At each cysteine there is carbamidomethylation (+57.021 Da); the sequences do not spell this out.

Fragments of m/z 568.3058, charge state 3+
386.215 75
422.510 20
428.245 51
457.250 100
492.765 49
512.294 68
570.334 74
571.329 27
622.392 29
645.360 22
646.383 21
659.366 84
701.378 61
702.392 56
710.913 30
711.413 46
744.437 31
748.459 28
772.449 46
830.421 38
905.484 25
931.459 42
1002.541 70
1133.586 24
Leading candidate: RGVQAFITEMLAPNR
Certainty: 0.99
Modifications: none; Calculated mass: 1701.8985 Da; Precursor mass error: -1.7 ppm; Share of listed intensity explained: 70%; Bond coverage: 8 of 14; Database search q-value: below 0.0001; Precursor neutral mass: 1701.896 Da
Assigned peaks: 386.215 is y3, 457.250 is y4, 570.334 is y5, 701.378 is y6, 830.421 is y7, 931.459 is y8, 512.294 is b5, 659.366 is b6, 772.449 is b7, 1002.541 is b9, 1133.586 is b10, 428.245 is b8-H2O²⁺, 492.765 is b9-H2O²⁺

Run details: Taxon: Myxococcus xanthus. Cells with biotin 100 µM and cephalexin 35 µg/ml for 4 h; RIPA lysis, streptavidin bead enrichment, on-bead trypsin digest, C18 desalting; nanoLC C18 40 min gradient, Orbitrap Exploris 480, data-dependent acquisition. Experimental condition: material: cells; treatment: biotin 100 µM and cephalexin 35 µg/ml; time: 4 h; medium: 1% CTT liquid medium; extract: streptavidin enrichment of biotinylated proteins, on-bead tryptic digest. Proteins were proteolysed with trypsin. Acquisition details: instrument Orbitrap Exploris 480, fragmentation HCD.